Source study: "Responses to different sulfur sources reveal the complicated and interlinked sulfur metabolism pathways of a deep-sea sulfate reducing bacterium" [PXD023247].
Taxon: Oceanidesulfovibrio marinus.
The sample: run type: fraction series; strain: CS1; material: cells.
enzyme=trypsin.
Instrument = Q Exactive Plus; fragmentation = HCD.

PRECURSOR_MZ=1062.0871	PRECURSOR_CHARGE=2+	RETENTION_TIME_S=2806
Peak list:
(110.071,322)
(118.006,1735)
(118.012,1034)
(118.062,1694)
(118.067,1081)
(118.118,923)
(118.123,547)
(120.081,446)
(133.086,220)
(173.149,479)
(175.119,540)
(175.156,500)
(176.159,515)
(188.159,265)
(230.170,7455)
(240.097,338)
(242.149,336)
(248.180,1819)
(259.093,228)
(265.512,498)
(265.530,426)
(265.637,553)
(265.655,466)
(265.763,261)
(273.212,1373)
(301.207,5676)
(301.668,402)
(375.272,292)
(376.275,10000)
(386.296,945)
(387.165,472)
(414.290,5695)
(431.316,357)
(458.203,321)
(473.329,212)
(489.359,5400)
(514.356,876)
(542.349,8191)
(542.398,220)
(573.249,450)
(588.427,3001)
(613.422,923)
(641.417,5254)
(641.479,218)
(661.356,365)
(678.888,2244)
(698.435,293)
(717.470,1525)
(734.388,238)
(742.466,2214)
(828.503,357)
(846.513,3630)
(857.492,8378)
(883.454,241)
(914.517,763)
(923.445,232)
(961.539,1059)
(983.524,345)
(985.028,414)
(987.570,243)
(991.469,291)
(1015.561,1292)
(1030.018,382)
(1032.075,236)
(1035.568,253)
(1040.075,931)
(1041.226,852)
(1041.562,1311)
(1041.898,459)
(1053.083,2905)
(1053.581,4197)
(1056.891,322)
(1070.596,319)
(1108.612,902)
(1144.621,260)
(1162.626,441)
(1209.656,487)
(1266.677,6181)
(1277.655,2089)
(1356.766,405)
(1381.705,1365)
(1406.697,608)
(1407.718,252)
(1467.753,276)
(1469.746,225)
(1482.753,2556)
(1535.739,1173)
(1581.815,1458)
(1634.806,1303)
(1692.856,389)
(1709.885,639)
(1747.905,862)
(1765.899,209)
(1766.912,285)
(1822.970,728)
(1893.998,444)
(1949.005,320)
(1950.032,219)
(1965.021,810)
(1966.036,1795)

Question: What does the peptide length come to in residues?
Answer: Its length is 15 residues.

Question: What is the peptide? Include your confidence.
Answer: (+229.16)-ALQVTDGTFDEEVLK(+229.16), 99%

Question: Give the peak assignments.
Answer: 376.275 [y1]; 857.492 [b6]; 542.349 [b3]; 230.170 [tag ion]; 1266.677 [y9]; 414.290 [b2]; 301.207 [b1]; 489.359 [y2]; 641.417 [b4]; 1053.581 [precursor-H2O++ isotope]; 846.513 [y5]; 588.427 [y3]; 1053.083 [precursor-H2O++]; 1482.753 [y11]; 742.466 [b5]; 1277.655 [b10]; 717.470 [y4]; 1581.815 [y12]; 273.212 [a1]; 1381.705 [y10]; 1634.806 [b13]; 1015.561 [b8]; 1535.739 [b12]; 961.539 [y6]; 386.296 [a2]; 613.422 [a4]; 1108.612 [y7]; 514.356 [a3]; 1747.905 [b14]; 914.517 [b7]; 1822.970 [y14]; 1709.885 [y13]; 1406.697 [b11]; 1209.656 [y8]; 120.081 [imm(F)]; 1162.626 [b9]; 1692.856 [y13-NH3]; 828.503 [y5-H2O]; 242.149 [LQ internal]; 1144.621 [b9-H2O]; 987.570 [a8]; 259.093 [EE internal]

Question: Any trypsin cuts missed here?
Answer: No site was missed.

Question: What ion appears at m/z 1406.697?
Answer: The m/z 1406.697 peak is b11, meaning the first 11 residues (ALQVTDGTFDE), charge 1+.

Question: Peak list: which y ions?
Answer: y1, y2, y3, y4, y5, y6, y7, y8, y9, y10, y11, y12, y13 and y14.

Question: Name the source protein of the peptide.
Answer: Thioredoxin (trxA, A0A6P1ZII2), residues 2 to 16.